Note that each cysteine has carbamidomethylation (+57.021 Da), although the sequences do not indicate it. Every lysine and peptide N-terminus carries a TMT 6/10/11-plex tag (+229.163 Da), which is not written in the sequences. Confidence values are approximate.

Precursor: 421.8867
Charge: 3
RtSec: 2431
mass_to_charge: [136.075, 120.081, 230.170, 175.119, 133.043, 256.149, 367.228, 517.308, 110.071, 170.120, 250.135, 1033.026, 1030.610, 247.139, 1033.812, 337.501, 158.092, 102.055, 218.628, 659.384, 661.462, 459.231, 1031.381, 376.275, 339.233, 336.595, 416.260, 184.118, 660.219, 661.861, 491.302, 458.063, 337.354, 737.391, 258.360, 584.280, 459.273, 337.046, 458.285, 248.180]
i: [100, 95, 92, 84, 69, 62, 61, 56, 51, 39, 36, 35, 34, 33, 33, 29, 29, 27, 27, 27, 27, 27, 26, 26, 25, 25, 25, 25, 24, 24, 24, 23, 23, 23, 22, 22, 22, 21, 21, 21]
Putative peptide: HCGYTQLR
Estimated confidence: 99%
Mods: only the fixed ones | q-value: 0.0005 | Protein: Ubiquitin carboxyl-terminal hydrolase 54 (Usp54, Q8BL06) | Residues: 538-545 | Observed mass: 1262.638 Da | Residues whose order the peaks leave open: Q6-L7
Fragment matches:
110.071: imm H
133.043: imm C(cam)
136.075: imm Y
158.092: y1-NH3
175.119: y1
184.118: b1^2
230.170: intact tag
339.233: a1
367.228: b1
416.260: y3
517.308: y4
584.280: b3
737.391: y6

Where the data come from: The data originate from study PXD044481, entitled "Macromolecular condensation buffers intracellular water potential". The biological source of the sample is Mus musculus. Sample conditions: material: primary lung fibroblasts; tmt channels: control, hypoosmotic, hyperosmotic, low temperature, high temperature (duplicates) mixed in one run. The digestion used trypsin. Fragmentation was carried out by HCD, with Q Exactive as the instrument.